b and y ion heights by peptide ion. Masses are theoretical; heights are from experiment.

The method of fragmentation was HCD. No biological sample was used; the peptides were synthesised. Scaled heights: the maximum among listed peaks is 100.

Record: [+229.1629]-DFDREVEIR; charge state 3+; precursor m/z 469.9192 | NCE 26
645.357,6[y_5] 617.319,13[b_8++] 607.292,19[b_3] 560.777,100[b_7++] 532.280,20[y_8++] 516.314,6[y_4]
496.256,5[b_6++] 492.266,3[b_2] 446.722,5[b_5++] 417.246,4[y_3] 401.233,34[y_6++] 382.200,6[b_4++]
345.197,11[b_1] 288.203,47[y_2] 175.119,9[y_1]

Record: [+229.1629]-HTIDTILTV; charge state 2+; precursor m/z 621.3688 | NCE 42
1023.604,2[b_7] 910.520,19[b_6] 797.435,74[b_5] 696.388,100[b_4] 581.361,24[b_3] 468.277,48[b_2]
399.221,25[b_5++] 367.229,34[b_1] 348.698,61[b_4++] 219.134,46[y_2] 118.086,8[y_1] 110.071,9[Imm-H]

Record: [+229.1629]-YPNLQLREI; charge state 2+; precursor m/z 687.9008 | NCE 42
982.568,86[y_8] 958.556,6[b_6] 885.515,13[y_7] 845.472,31[b_5] 771.472,10[y_6] 717.413,33[b_4]
658.388,10[y_5] 604.329,74[b_3] 557.832,12[b_7++] 530.330,13[y_4] 490.286,4[b_2] 417.246,14[y_3]
393.234,100[b_1] 132.102,3[y_1]

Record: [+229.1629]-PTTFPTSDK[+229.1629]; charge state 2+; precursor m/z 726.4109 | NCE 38
1125.599,5[y_8] 1076.546,14[b_8] 1024.551,8[y_7] 961.519,2[b_7] 923.504,19[y_6] 874.487,5[b_6]
776.435,88[y_5] 679.382,12[y_4] 676.387,43[b_4] 578.335,14[y_3] 529.318,45[b_3] 491.303,9[y_2]
428.271,27[b_2] 388.721,2[y_5++] 376.276,100[y_1] 327.223,2[b_1]

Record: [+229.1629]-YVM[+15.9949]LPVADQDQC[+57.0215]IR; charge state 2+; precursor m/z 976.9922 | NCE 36
1314.647,22[y_11] 1201.563,100[y_10] 1134.607,4[b_8] 1104.510,3[y_9] 1019.580,5[b_7] 1005.442,12[y_8]
948.543,5[b_6] 934.405,12[y_7] 819.378,71[y_6] 752.421,21[b_4] 639.337,36[b_3] 576.292,83[y_4]
492.302,57[b_2] 393.234,79[b_1] 288.203,4[y_2] 175.119,23[y_1]

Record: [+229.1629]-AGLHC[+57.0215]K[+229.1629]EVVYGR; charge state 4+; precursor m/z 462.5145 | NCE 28
722.383,17[y_6] 688.869,6[y_9++] 627.855,3[b_7++] 620.339,100[y_8++] 608.372,11[b_4] 593.341,20[y_5]
558.313,3[b_11+++] 540.324,60[y_7++] 494.272,51[y_4] 484.951,23[b_9+++] 471.313,94[b_3] 459.582,34[y_9+++]
451.929,74[b_8+++] 418.906,100[b_7+++] 395.204,29[y_3] 384.705,23[b_5++] 375.892,40[b_6+++] 358.229,17[b_2]
304.690,46[b_4++] 232.140,6[y_2] 175.119,6[y_1]

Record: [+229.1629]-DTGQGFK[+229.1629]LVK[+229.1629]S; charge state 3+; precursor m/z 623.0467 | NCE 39
1236.808,4[y_7] 835.415,14[b_6] 761.971,34[y_10++] 711.448,19[y_9++] 702.916,30[b_9++] 688.346,22[b_5]
682.937,6[y_8++] 675.460,29[y_4] 653.382,34[b_8++] 631.325,22[b_4] 618.908,16[y_7++] 596.840,49[b_7++]
590.397,4[y_6++] 562.376,36[y_3] 516.863,10[y_5++] 503.266,13[b_3] 463.308,49[y_2] 446.245,24[b_2]
345.197,100[b_1] 106.050,5[y_1]

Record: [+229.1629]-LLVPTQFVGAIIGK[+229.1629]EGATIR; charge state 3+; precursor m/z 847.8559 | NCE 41
1660.995,3[y_14] 1513.926,5[y_13] 1414.858,17[y_12] 1357.836,3[y_11] 1286.799,5[y_10] 1255.761,2[b_10]
1184.724,2[b_9] 1173.715,11[y_9] 1127.703,2[b_8] 1060.631,15[y_8] 1043.615,4[y_18++] 1028.634,5[b_7]
1003.610,2[y_7] 994.081,14[y_17++] 945.554,2[y_16++] 895.030,4[y_15++] 881.566,18[b_6] 831.001,3[y_14++]
757.467,6[y_13++] 753.507,8[b_5] 707.933,7[y_12++] 679.422,3[y_11++] 646.352,4[y_6] 643.903,4[y_10++]
587.361,5[y_9++] 555.407,100[b_3] 530.819,3[y_8++] 517.309,20[y_5] 460.288,2[y_4] 456.338,99[b_2]
389.251,2[y_3] 343.254,58[b_1] 288.203,3[y_2] 175.119,17[y_1]

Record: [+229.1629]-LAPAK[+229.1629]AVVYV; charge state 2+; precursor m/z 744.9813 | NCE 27
1208.813,1[b_8] 1146.708,9[y_9] 1109.745,2[b_7] 1075.671,15[y_8] 907.581,1[y_6] 686.442,59[b_9++]
604.910,100[b_8++] 582.381,1[b_4] 555.376,49[b_7++] 538.339,2[y_8++] 505.842,12[b_6++] 470.323,5[b_5++]
414.291,29[b_2] 343.254,21[b_1] 281.150,3[y_2]

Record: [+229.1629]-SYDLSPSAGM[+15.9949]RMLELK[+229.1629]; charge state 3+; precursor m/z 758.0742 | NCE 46
1107.552,4[b_9] 1050.531,3[b_8] 979.493,6[b_7] 862.527,8[y_5] 795.409,35[b_5] 731.486,11[y_4]
708.377,28[b_4] 618.402,20[y_3] 595.292,100[b_3] 509.818,3[y_6++] 489.360,26[y_2] 480.266,10[b_2]
376.276,55[y_1] 317.202,27[b_1]

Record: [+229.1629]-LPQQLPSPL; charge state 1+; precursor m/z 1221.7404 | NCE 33
993.593,14[b_7] 906.561,3[b_6] 879.493,21[y_8] 809.508,94[b_5] 696.424,100[b_4] 654.382,2[y_6]
568.366,19[b_3] 526.324,7[y_5] 440.307,5[b_2] 413.239,15[y_4] 343.254,58[b_1] 316.187,3[y_3]
229.155,22[y_2]

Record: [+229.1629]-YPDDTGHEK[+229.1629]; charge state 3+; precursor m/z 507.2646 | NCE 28
878.409,60[b_6] 720.340,64[b_4] 642.377,11[y_3] 605.313,35[b_3] 572.759,22[b_8++] 564.280,20[y_8++]
508.238,49[b_7++] 505.318,100[y_2] 458.240,43[y_6++] 400.727,97[y_5++] 393.234,19[b_1] 376.276,51[y_1]
350.203,33[y_4++] 321.692,90[y_3++]

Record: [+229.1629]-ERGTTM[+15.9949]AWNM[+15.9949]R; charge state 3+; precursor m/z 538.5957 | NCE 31
992.503,4[b_7] 840.349,9[y_6] 720.334,24[b_10++] 693.314,50[y_5] 646.816,100[b_9++] 622.277,34[y_4]
589.795,37[b_8++] 496.755,32[b_7++] 471.202,6[y_7++] 461.237,24[b_6++] 436.197,26[y_3] 420.678,7[y_6++]
387.719,15[b_5++] 359.213,9[b_1] 347.160,4[y_5++] 337.195,9[b_4++] 322.154,7[y_2] 311.642,9[y_4++]
286.671,15[b_3++] 258.161,37[b_2++] 175.119,75[y_1]